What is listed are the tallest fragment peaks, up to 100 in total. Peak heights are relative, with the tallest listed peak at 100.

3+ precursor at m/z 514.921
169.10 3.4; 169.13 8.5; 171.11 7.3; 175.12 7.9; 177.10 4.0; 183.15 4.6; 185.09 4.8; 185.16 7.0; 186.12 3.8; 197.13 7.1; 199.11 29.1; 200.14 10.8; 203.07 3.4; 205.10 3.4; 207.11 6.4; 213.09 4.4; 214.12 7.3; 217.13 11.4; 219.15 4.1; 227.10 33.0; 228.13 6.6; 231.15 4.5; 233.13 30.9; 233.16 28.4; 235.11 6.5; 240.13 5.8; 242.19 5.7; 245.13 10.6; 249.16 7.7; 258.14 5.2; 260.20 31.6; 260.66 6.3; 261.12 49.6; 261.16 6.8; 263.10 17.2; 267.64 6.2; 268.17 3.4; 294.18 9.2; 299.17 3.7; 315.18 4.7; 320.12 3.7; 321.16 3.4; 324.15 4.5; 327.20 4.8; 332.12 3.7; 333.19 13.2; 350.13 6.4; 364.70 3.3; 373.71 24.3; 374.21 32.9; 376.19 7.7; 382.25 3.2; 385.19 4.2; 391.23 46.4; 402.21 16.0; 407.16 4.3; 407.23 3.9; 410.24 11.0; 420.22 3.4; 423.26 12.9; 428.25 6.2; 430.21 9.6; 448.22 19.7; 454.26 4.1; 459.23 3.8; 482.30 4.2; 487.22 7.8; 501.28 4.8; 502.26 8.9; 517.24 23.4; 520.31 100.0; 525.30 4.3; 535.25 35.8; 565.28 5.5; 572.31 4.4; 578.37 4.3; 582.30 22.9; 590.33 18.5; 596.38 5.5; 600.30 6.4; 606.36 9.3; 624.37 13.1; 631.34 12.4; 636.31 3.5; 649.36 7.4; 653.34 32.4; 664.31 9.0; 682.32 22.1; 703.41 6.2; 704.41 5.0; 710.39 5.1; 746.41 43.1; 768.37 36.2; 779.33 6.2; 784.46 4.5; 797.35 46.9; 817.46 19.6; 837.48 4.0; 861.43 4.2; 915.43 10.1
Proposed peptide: KGFDSFDPEPYLK
How sure: very strong, 99%
Intensity explained: 42%
Bond coverage: 10 of 12
From protein: LysM domain/M23/M37 peptidase (SPO2686, Q5LQ10)
Location: 384-396
Neutral mass: 1541.741 Da
Stretches of unproven order: K1-G2, L12-K13
Identified fragments: y(2) 260.20, y(3) 423.26, y(4) 520.31, y(4)^2+ 260.66, y(5) 649.36, y(6) 746.41, y(6)^2+ 373.71, y(7) 861.43, b(2) 186.12, b(3) 333.19, b(4) 448.22, b(5) 535.25, b(6) 682.32, b(7) 797.35, y(2)-H2O 242.19, y(5)-H2O 631.34, y(6)-H2O^2+ 364.70, b(2)-NH3 169.10, b(3)-H2O 315.18, b(4)-H2O 430.21, b(5)-H2O 517.24, b(6)-H2O 664.31, b(7)-H2O 779.33, a(4) 420.22, internal-GFD 320.12, internal-PEP 324.15, internal-FDS-H2O 332.12, internal-FDS 350.13, internal-PYL 374.21, internal-GFDS 407.16, internal-PEPY 487.22, internal-PEPYL 600.30
Probable second peptide in the scan: EKGLPVVNIAQPFK (3+), giving b(2) 258.14, y(2) 294.18, y(3) 391.23, b(4) 428.25, b(5) 525.30, y(5) 590.33, b(6) 624.37, y(6) 703.41, y(7) 817.46, b(8) 837.48

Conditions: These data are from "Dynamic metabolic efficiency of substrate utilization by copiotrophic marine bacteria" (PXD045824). The study's record names Alteromonas macleodii and Ruegeria pomeroyi DSS-3. Conditions of this sample: strain: DSS-3; material: cells; medium: glucose + acetate. The enzyme used for digestion was trypsin. Note that the instrument was Orbitrap Fusion.